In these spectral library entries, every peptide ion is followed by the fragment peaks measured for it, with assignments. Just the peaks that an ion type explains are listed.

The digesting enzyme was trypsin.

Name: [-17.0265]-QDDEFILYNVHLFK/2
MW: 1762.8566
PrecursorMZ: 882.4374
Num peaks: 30
102.055 19 Imm-E
110.071 18 Imm-H
120.081 47 Imm-F
136.075 20 Imm-Y
147.113 15 y1
233.165 11 int FI-CO
245.076 35 int DE
251.149 11 int HL
261.159 6 int FI
277.120 5 int EF
294.179 10 y2
342.095 29 b3
351.177 5 int NVH
392.143 12 int DEF
407.265 7 y3
443.141 16 a4
453.127 20 b4-H2O
464.261 7 int NVHL
471.136 100 b4
514.239 8 int YNVH
544.326 28 y4
618.208 49 b5
643.393 9 y5
731.285 17 b6
740.409 30 y6-NH3
757.434 28 y6
844.376 9 b7
920.499 61 y7
1033.582 98 y8
1146.668 40 y9
Estimated confidence: 0.99

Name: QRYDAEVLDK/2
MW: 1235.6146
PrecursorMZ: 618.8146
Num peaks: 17
129.101 100 y1-H2O
136.075 12 Imm-Y
147.111 53 y1
229.119 5 int EV
244.132 15 y2-H2O
262.140 55 y2
268.141 4 b2-NH3
375.223 20 y3
563.259 16 b4
634.296 13 b5
735.346 8 a6
763.337 83 b6
834.411 16 a7
862.406 73 b7
975.490 43 b8
1073.500 8 b9-NH3
1090.517 55 b9
Estimated confidence: 0.99

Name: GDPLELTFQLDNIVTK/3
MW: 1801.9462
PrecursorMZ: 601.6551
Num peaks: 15
101.070 25 Imm-Q
120.081 100 Imm-F
129.101 24 y1-H2O
147.113 23 y1
248.159 15 y2
270.108 4 b3
347.228 12 y3
457.258 8 y8-NH3^2
512.241 9 b5
574.355 10 y5
625.317 7 b6
689.383 28 y6
802.472 33 y7
913.496 17 y8-NH3
930.528 14 y8
Estimated confidence: 0.99

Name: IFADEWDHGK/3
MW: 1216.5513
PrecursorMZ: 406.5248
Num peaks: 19
102.055 7 Imm-E
110.072 18 Imm-H
120.081 100 Imm-F
129.101 19 y1-H2O
147.112 9 y1
191.118 20 int FA-CO
204.134 7 y2
217.079 4 int DE-CO
219.113 6 int FA
233.163 14 a2
245.075 3 int DE
253.092 5 int DH
334.139 3 int FAD
341.192 21 y3
456.219 10 y4
753.329 8 y6-H2O
771.338 9 y6
886.367 5 y7
957.405 3 y8
Estimated confidence: 0.99